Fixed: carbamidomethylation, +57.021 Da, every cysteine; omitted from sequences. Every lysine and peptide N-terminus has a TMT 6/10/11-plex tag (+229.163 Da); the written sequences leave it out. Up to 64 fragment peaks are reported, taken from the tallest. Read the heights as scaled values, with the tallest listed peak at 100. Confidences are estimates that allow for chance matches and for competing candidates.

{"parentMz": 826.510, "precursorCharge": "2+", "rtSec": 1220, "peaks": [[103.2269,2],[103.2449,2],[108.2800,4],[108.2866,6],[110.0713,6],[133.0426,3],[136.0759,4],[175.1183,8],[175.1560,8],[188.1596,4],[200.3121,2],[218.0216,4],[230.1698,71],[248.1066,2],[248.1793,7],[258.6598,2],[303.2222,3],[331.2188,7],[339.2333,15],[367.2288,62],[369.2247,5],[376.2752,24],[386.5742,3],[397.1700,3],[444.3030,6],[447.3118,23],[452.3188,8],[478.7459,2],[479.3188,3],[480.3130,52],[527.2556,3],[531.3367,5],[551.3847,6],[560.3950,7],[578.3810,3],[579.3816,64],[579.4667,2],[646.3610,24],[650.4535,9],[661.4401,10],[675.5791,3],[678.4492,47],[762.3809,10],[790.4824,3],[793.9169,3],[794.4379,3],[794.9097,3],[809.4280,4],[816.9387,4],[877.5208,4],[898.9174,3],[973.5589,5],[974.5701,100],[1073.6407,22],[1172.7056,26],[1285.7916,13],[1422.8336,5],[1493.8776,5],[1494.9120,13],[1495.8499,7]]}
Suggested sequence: HIVVPSETIAK - near certain, 99%
Mods: only the fixed ones
Calculated mass: 1651.0074 Da
Backbone bonds with an ion: 10 of 10
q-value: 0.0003
Measured neutral mass: 1651.005 Da
Order not fixed by the main ion series: none
Assignments: 376.28 (y1) | 447.31 (y2) | 560.40 (y3) | 661.44 (y4) | 790.48 (y5) | 877.52 (y6) | 974.57 (y7) | 1073.64 (y8) | 1172.71 (y9) | 1285.79 (y10) | 367.23 (b1) | 480.31 (b2) | 579.38 (b3) | 678.45 (b4) | 973.56 (b7-H2O) | 339.23 (a1) | 452.32 (a2) | 551.38 (a3) | 650.45 (a4) | 110.07 (imm(H)) | 230.17 (cleaved tag)

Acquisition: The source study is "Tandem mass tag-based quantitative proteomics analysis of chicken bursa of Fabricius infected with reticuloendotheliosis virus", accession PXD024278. The origin of the sample is Gallus gallus. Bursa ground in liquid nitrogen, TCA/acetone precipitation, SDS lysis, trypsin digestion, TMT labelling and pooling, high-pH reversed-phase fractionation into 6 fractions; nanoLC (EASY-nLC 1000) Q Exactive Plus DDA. Sample conditions: strain: specific-pathogen-free chicken; material: bursa of Fabricius; fraction: 5. Protease: trypsin. Instrument: Q Exactive Plus; fragmentation: HCD.